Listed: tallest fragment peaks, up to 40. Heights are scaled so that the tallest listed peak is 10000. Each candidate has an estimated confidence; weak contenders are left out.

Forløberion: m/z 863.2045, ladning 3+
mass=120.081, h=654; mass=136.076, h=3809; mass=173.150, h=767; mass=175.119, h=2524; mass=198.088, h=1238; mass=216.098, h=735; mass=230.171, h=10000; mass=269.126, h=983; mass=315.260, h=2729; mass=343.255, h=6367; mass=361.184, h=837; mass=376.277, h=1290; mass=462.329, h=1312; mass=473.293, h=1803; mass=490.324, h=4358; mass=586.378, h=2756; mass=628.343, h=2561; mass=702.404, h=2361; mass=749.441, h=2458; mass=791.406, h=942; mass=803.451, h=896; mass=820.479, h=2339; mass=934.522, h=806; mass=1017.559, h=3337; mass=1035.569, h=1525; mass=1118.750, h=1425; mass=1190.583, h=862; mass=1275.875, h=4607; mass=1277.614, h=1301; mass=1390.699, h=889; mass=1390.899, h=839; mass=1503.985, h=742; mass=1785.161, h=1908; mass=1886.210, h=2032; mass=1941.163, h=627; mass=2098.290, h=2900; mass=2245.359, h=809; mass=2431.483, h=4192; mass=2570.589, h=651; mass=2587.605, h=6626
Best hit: (tmt)-LFPDTPLALDANK(tmt)K(tmt)K(tmt)
Estimated confidence: very high, 99%
Alternatives: n/a
Mods: a TMT 6/10/11-plex tag on the N-terminus, a TMT 6/10/11-plex tag on K13, a TMT 6/10/11-plex tag on K14 and a TMT 6/10/11-plex tag on K15
Formula: C109[13C]16H207N23[15N]4O30
Theoretical neutral mass: 2586.5920 Da
Mass error: -0.1 ppm
Intensity explained: 56%
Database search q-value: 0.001
Source protein: Interleukin enhancer-binding factor 3 (ILF3, Q12906)
Residues: 588-602
Species: Homo sapiens
Order taken from the database: P3-D4, P6-A8, A11-K14
Peaks accounted for: 376.28: y1 +K(tmt); 1275.88: y5; 1390.90: y6 +D; 1503.99: y7 +L; 1785.16: y10 +PLA; 1886.21: y11 +T; 2098.29: y13 +PD; 2245.36: y14 +F; 343.26: b1 +(tmt)-L; 490.32: b2 +F; 702.40: b4 +PD; 803.45: b5 +T; 315.26: a1; 462.33: a2; 2587.61: prec; 120.08: imm(F); 230.17: cleaved tag

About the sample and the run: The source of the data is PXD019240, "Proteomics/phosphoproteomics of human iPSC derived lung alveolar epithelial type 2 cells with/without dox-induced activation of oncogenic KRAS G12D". Organism of origin: Homo sapiens. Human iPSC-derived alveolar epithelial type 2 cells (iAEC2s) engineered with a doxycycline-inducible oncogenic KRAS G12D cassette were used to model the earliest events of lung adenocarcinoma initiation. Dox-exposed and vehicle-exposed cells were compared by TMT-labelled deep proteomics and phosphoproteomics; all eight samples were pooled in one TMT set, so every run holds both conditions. Experimental condition: strain: iPSC line with NKX2-1 GFP and SFTPC tdTomato reporters; material: iPSC-derived alveolar epithelial type 2 cells; genotype: doxycycline-inducible KRAS G12D in AAVS1; extract: whole proteome; tmt mix: doxycycline vs vehicle. The enzyme used for digestion was trypsin. The mass spectrometer was Q Exactive HF-X. Where isotope peaks gave a fragment's charge, it was converted to its singly charged m/z.